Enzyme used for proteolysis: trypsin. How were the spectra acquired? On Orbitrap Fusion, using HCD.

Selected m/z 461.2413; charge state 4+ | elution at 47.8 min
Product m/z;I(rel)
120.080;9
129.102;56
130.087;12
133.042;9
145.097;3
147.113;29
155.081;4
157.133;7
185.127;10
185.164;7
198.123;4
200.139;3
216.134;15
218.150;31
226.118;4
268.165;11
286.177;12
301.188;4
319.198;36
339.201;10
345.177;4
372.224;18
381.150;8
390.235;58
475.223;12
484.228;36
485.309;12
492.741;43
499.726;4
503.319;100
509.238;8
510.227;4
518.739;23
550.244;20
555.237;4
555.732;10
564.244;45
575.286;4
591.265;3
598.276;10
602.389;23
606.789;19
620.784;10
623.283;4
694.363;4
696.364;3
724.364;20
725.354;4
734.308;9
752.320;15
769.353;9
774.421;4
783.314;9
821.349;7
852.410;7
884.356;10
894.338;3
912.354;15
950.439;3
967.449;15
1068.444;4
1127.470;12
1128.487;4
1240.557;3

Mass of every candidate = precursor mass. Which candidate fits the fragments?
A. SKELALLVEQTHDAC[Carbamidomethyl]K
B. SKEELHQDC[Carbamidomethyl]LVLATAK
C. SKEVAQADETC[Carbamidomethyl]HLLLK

Candidate B. Matching the b and y ions to the spectrum gives 3 for A, 15 for B and 3 for C.

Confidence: 0.99
Annotated peaks: y1-18 (129.102); y1-17 (130.087); C(cam) immonium (133.042); y1 (147.113); int(LA-28) (157.133); int(LA) (185.127); b2-18 (198.123); y2-18 (200.139); b2 (216.134); y2 (218.150); int(LAT-18) (268.165); int(LAT) (286.177); y3-18 (301.188); y3 (319.198); b3 (345.177); y4-18 (372.224); int(HQD) (381.150); y4 (390.235); b8-18^2 (475.223); b8^2 (484.228); y5-18 (485.309); y5 (503.319); int(EELH) (509.238); b9-18^2 (555.237); b9-17^2 (555.732); b9^2 (564.244); y6 (602.389); b10^2 (620.784); a6 (696.364); b6 (724.364); b8 (967.449); b9 (1127.470); b10 (1240.557)